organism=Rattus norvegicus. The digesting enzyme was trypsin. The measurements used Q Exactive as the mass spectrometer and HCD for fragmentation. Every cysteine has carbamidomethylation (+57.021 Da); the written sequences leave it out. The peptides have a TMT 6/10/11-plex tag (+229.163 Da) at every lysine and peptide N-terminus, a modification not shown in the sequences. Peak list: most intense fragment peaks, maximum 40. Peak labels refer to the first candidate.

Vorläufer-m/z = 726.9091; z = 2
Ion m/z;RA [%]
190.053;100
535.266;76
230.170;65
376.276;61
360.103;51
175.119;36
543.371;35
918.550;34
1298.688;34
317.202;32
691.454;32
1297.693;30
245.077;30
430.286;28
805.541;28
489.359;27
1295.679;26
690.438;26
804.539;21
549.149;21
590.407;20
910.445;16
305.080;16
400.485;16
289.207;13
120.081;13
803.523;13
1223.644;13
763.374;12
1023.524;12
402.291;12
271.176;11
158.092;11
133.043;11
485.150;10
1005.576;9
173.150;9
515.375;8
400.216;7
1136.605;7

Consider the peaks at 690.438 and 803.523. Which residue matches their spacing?
Between the peaks lies a gap of 113.085, matching leucine or isoleucine (L/I), for which the residue mass is 113.084.

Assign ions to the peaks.
120.081 = F immonium; 133.043 = C(cam) immonium; 158.092 = y1-NH3; 175.119 = y1; 230.170 = cleaved tag; 271.176 = y2-NH3; 289.207 = a1; 317.202 = b1; 402.291 = a2; 430.286 = b2; 515.375 = a3; 535.266 = y4; 543.371 = b3; 690.438 = b4; 763.374 = y6; 803.523 = b5; 910.445 = y7; 918.550 = b6; 1005.576 = b7; 1023.524 = y8; 1136.605 = y9

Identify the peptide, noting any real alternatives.
SLLFLDSCLR [0.99]